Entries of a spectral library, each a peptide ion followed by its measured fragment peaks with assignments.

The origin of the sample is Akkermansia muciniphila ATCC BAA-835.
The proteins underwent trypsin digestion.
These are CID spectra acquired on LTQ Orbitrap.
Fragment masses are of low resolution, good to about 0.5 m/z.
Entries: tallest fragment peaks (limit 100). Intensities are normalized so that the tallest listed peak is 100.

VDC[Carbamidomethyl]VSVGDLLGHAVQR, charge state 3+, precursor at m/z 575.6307
172.0	2	?
199.1	12	?
226.2	3	?
232.0	4	?
237.1	4	?
239.8	3	?
242.6	3	?
244.7	3	?
256.1	5	?
257.3	4	?
258.0	2	?
259.9	2	?
270.8	6	?
274.2	100	?
275.2	4	?
278.0	4	?
284.0	2	?
286.1	4	?
327.6	4	?
345.0	3	?
346.1	7	?
347.3	6	a3
362.4	3	?
375.3	11	b3
376.3	3	b3 M+1
401.5	3	?
403.5	4	?
406.5	2	?
412.2	4	?
414.2	7	?
435.9	4	?
436.7	15	?
444.5	7	?
447.5	4	y8²⁺
455.3	5	?
457.9	2	?
459.2	4	?
460.2	3	?
461.3	6	?
462.2	6	?
474.7	9	?
475.5	5	?
477.3	2	?
483.4	7	?
486.2	2	?
488.7	6	?
489.6	3	?
498.4	4	?
500.8	4	?
519.7	5	?
521.9	4	?
529.0	4	?
530.1	4	?
532.2	7	?
533.4	3	?
539.2	6	?
541.4	9	?
542.8	5	?
545.6	8	?
547.2	16	?
548.1	9	?
553.4	2	?
554.5	5	?
557.3	21	?
558.3	36	b11²⁺
559.2	17	?
562.6	4	?
563.5	15	?
564.5	8	?
565.6	13	?
566.2	7	?
582.9	2	?
607.6	7	?
611.3	7	?
613.3	2	?
626.1	42	y12²⁺
627.0	15	?
629.3	12	?
660.5	8	b6
667.5	2	y6
675.8	10	y13²⁺
700.4	6	?
701.3	3	?
712.8	8	?
756.0	39	y14²⁺
756.8	5	?
803.0	7	?
804.5	3	?
813.6	14	y15²⁺
814.2	3	?
842.4	3	?
850.5	2	?
908.6	4	?
926.2	5	?
938.5	9	?
946.7	2	?
977.4	2	?
1015.9	3	?
1080.5	5	?
1351.7	10	?
Posterior probability: 99%

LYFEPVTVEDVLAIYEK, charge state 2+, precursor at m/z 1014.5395
379.0	1	?
423.5	1	?
424.1	2	b3
439.3	13	y3
440.1	3	y3 M+1
489.9	1	?
525.2	3	a4
552.0	3	y4
552.9	16	b4
554.1	2	b4 M+1
623.3	8	y5
650.5	1	?
736.3	8	y6
738.2	12	y13²⁺
738.9	9	?
749.3	12	b6
750.2	1	b6 M+1
802.7	2	y14²⁺
803.7	2	?
832.3	1	?
834.7	1	?
835.5	3	y7
850.2	5	b7
851.1	2	b7 M+1
867.2	2	?
876.4	22	y15²⁺
877.5	2	?
931.2	4	b8-H2O
932.4	3	?
943.5	1	?
949.2	13	b8
950.2	11	?
951.3	2	?
957.7	3	y16²⁺
963.2	1	?
996.5	1	?
1037.6	3	?
1060.8	1	?
1077.6	1	?
1078.8	7	?
1079.5	19	y9
1080.5	6	y9 M+1
1150.1	1	?
1178.5	18	y10
1179.6	2	y10 M+1
1193.2	2	b10
1194.0	1	b10 M+1
1200.3	2	?
1201.4	1	?
1279.4	20	y11
1280.5	8	y11 M+1
1292.2	5	?
1293.3	3	?
1313.4	3	?
1378.4	4	y12
1379.5	1	y12 M+1
1387.4	1	?
1404.9	2	?
1405.5	7	b12
1406.3	4	b12 M+1
1457.8	2	?
1458.6	3	?
1474.8	9	?
1475.5	100	y13
1476.5	60	?
1477.4	4	?
1571.2	5	?
1572.1	2	?
1588.5	2	?
1589.3	31	?
1590.4	16	?
1604.4	10	y14
1605.6	6	?
1751.7	12	y15
1752.7	4	?
1881.2	2	?
Posterior probability: 99%

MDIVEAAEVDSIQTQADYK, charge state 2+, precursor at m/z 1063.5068
361.3	8	?
458.4	5	?
496.3	6	?
573.3	37	?
582.5	4	?
725.3	18	y6 or y13-H2O²⁺
729.7	5	?
730.4	10	b7
752.4	4	?
826.9	8	?
834.5	7	?
836.3	8	y7-NH3
853.3	24	y7
857.2	7	?
858.8	18	?
878.9	4	?
897.5	4	?
899.7	9	?
900.8	7	?
913.5	25	?
914.4	12	?
915.3	10	?
918.6	5	?
933.9	4	?
938.7	5	?
940.2	4	?
947.5	4	?
948.7	5	?
949.6	5	?
958.1	44	b9
965.8	9	?
973.9	5	?
1005.3	4	?
1006.5	54	?
1009.4	5	?
1014.4	12	?
1015.2	8	?
1016.5	4	?
1019.1	4	?
1022.2	4	?
1024.3	5	?
1027.3	8	?
1030.2	10	?
1033.0	7	?
1035.0	9	?
1036.4	9	y9-NH3
1042.4	8	?
1044.4	11	?
1045.4	14	?
1046.1	4	?
1050.8	15	?
1051.7	8	?
1053.3	16	y9
1054.4	4	?
1073.3	5	b10
1080.8	4	?
1134.9	7	?
1139.8	8	?
1150.3	8	y10-H2O
1168.3	30	y10
1178.0	6	?
1204.6	5	?
1227.6	4	?
1228.8	6	?
1229.9	5	?
1252.9	5	?
1253.7	8	?
1254.8	22	?
1255.4	15	b12-H2O
1267.3	28	y11
1268.0	4	?
1273.0	17	?
1277.4	16	?
1286.1	5	?
1348.3	15	?
1349.1	5	?
1349.8	17	?
1358.2	10	?
1377.3	6	?
1396.1	19	?
1396.8	7	?
1399.6	5	?
1400.7	9	?
1401.4	11	b13
1439.6	16	?
1456.8	8	?
1457.9	5	?
1467.3	11	y13
1483.9	4	?
1538.1	6	?
1538.9	6	?
1554.7	100	?
1612.1	7	?
1629.9	15	?
1630.6	11	b15
1700.9	7	?
1701.6	6	b16
1766.6	11	y16
1816.3	15	?
1979.5	5	b18
Posterior probability: 99%

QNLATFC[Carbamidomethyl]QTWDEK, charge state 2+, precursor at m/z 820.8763
276.0	4	y2
338.9	3	?
356.0	8	b3
391.2	4	y3
403.2	6	?
409.7	3	?
493.0	9	?
511.2	6	b5-NH3
528.1	3	b5
550.2	7	?
576.2	3	?
577.3	12	y4
619.4	3	?
634.7	3	?
639.9	21	?
643.1	4	?
645.2	2	?
656.9	2	?
657.9	6	?
662.6	3	?
663.2	6	?
663.9	3	?
674.8	3	?
678.2	11	y5
688.0	3	?
690.9	4	?
692.1	4	?
699.8	3	?
712.0	2	?
744.5	3	?
745.2	4	?
747.6	3	?
749.2	14	?
750.3	5	?
762.1	13	?
763.1	5	?
774.2	4	?
788.2	7	y6-H2O
789.4	5	?
794.1	4	?
794.9	4	?
800.4	3	?
802.6	20	?
803.4	54	?
804.2	8	?
805.2	5	?
806.3	10	y6
808.8	3	?
811.3	15	?
811.9	100	precursor-H2O²⁺
813.0	3	?
835.3	9	b7
878.4	12	?
891.0	10	?
892.3	4	?
895.9	8	?
896.8	4	?
948.0	4	?
948.9	5	?
959.5	3	?
963.0	5	?
965.7	3	?
966.4	32	y7
977.3	30	?
978.5	7	?
1015.2	6	?
1016.3	3	?
1017.6	3	?
1024.5	3	?
1028.8	3	?
1046.8	10	?
1060.1	23	?
1061.0	4	?
1063.2	4	?
1064.5	5	b9
1090.5	10	?
1091.4	5	?
1095.2	2	?
1113.3	42	y8
1116.3	8	?
1117.1	9	?
1149.9	3	?
1196.3	3	y9-H2O
1214.4	57	y9
1215.6	2	?
1221.2	3	?
1231.9	3	?
1232.6	3	b10-H2O
1233.4	2	?
1237.4	6	?
1238.5	4	?
1250.4	5	b10
1285.3	33	y10
1339.2	3	?
1347.4	16	b11-H2O
1364.7	4	?
1365.3	8	b11
1398.4	10	y11
1476.8	3	?
1494.3	5	?
Posterior probability: 99%